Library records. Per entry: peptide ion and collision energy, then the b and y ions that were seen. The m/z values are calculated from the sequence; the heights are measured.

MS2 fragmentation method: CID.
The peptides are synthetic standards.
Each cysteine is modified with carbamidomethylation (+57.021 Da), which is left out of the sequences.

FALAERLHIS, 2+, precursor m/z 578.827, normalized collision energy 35
219.113:20 (b2+)
313.193:3 (y5++)
332.197:14 (b3+)
377.714:5 (y6++)
403.234:6 (b4+)
413.233:20 (y7++)
469.775:100 (y8++)
505.293:22 (y9++)
532.277:9 (b5+)
625.378:48 (y5+)
754.421:63 (y6+)
825.458:63 (y7+)
938.542:27 (y8+)
1009.579:2 (y9+)

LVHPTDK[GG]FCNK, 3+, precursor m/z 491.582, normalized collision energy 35
147.113:2 (y1+)
211.097:2 (y3++)
213.160:13 (b2+)
261.156:10 (y2+)
284.631:2 (y4++)
332.177:10 (b6++)
350.219:36 (b3+)
405.700:46 (y5++)
421.186:79 (y3+)
447.271:1 (b4+)
453.246:100 (b7++)
463.213:12 (y6++)
513.737:3 (y7++)
526.780:18 (b8++)
548.319:3 (b5+)
562.264:89 (y8++)
568.255:32 (y4+)
606.795:9 (b9++)
630.793:95 (y9++)
663.346:27 (b6+)
680.327:48 (y10++)
810.393:2 (y5+)
905.484:1 (b7+)
925.420:1 (y6+)
1026.467:2 (y7+)
1123.520:2 (y8+)

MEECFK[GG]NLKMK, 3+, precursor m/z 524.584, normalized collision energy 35
260.170:5 (y4++)
261.090:14 (b2+)
278.153:3 (y2+)
390.133:5 (b3+)
406.248:3 (y3+)
438.260:9 (y6++)
470.189:3 (b6++)
511.794:3 (y7++)
519.332:2 (y4+)
550.164:1 (b4+)
583.752:3 (b8++)
591.810:20 (y8++)
633.375:6 (y5+)
647.800:27 (b9++)
656.331:93 (y9++)
713.320:8 (b10++)
720.852:100 (y10++)
875.513:2 (y6+)
1166.497:1 (b8+)

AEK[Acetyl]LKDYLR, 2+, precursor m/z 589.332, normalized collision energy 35
175.119:4 (y1+)
201.087:3 (b2+)
283.650:3 (y4++)
288.203:3 (y2+)
371.193:48 (b3+)
404.240:2 (y6++)
451.266:54 (y3+)
484.277:9 (b4+)
489.293:100 (y7++)
553.814:14 (y8++)
566.293:40 (y4+)
612.372:1 (b5+)
694.388:53 (y5+)
727.398:36 (b6+)
807.472:47 (y6+)
890.462:4 (b7+)
977.578:13 (y7+)
1003.546:9 (b8+)

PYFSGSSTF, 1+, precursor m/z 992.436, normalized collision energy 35
354.166:2 (y3+)
408.192:32 (b3+)
495.224:42 (b4+)
498.219:8 (y5+)
552.245:32 (b5+)
585.251:58 (y6+)
639.277:98 (b6+)
726.309:38 (b7+)
732.320:100 (y7+)
827.357:78 (b8+)
895.383:10 (y8+)

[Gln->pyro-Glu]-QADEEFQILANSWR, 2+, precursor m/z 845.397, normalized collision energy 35
298.103:1 (b3+)
361.198:10 (y2+)
427.146:4 (b4+)
430.243:2 (y7++)
448.230:20 (y3+)
556.189:19 (b5+)
562.273:53 (y4+)
633.310:68 (y5+)
696.849:1 (y11++)
703.257:23 (b6+)
746.394:77 (y6+)
831.316:15 (b7+)
859.478:25 (y7+)
944.400:100 (b8+)
987.537:19 (y8+)
1057.484:52 (b9+)
1128.521:35 (b10+)
1134.605:13 (y9+)
1242.564:3 (b11+)
1263.648:2 (y10+)
1329.596:12 (b12+)

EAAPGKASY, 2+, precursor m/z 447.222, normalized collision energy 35
182.081:8 (y1+)
201.087:2 (b2+)
269.113:5 (y2+)
272.124:7 (b3+)
311.663:100 (y6++)
313.169:1 (b7++)
340.150:2 (y3+)
347.182:16 (y7++)
426.198:1 (b5+)
525.267:6 (y5+)
622.320:31 (y6+)
693.357:4 (y7+)
712.362:1 (b8+)

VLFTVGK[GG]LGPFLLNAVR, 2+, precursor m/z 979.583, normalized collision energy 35
345.224:4 (y3+)
360.228:2 (b3+)
459.267:12 (y4+)
461.276:10 (b4+)
486.797:7 (b8++)
493.793:2 (y9++)
515.308:5 (b9++)
560.344:6 (b5+)
563.835:3 (b10++)
572.352:14 (y5+)
617.366:3 (b6+)
637.369:2 (b11++)
671.404:7 (y11++)
685.436:10 (y6+)
693.911:2 (b12++)
699.914:10 (y12++)
749.449:13 (y13++)
750.453:5 (b13++)
799.972:20 (y14++)
832.504:6 (y7+)
859.504:27 (b7+)
873.507:21 (y15++)
892.527:5 (b16++)
929.557:56 (y8+)
972.588:7 (b8+)
986.578:100 (y9+)
1029.609:19 (b9+)
1099.662:45 (y10+)
1126.662:1 (b10+)
1273.730:6 (b11+)
1341.800:16 (y11+)
1386.814:9 (b12+)
1398.822:45 (y12+)
1497.890:8 (y13+)
1499.898:8 (b13+)
1613.941:2 (b14+)
1684.979:2 (b15+)
1784.047:9 (b16+)

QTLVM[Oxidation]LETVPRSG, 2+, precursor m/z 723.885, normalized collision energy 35
230.114:1 (b2+)
343.198:2 (b3+)
416.225:100 (y4+)
442.266:2 (b4+)
503.255:2 (y9++)
515.294:13 (y5+)
552.790:2 (y10++)
589.301:2 (b5+)
609.332:2 (y11++)
616.341:14 (y6+)
642.853:4 (b11++)
686.369:8 (b12++)
702.385:4 (b6+)
745.384:12 (y7+)
831.428:4 (b7+)
858.468:9 (y8+)
932.476:5 (b8+)
1005.503:14 (y9+)
1031.544:24 (b9+)
1104.572:6 (y10+)
1217.656:4 (y11+)

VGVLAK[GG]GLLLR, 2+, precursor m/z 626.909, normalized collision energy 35
256.166:13 (b3+)
288.203:28 (y2+)
341.716:19 (b6++)
369.250:6 (b4+)
370.227:2 (b7++)
401.287:45 (y3+)
407.269:7 (y6++)
426.769:5 (b8++)
440.287:11 (b5+)
442.787:7 (y7++)
499.329:68 (y8++)
514.371:12 (y4+)
539.853:2 (b10++)
548.864:27 (y9++)
571.393:100 (y5+)
577.374:16 (y10++)
682.425:60 (b6+)
739.446:8 (b7+)
813.531:55 (y6+)
852.530:32 (b8+)
884.568:70 (y7+)
965.614:29 (b9+)
997.652:24 (y8+)
1078.698:32 (b10+)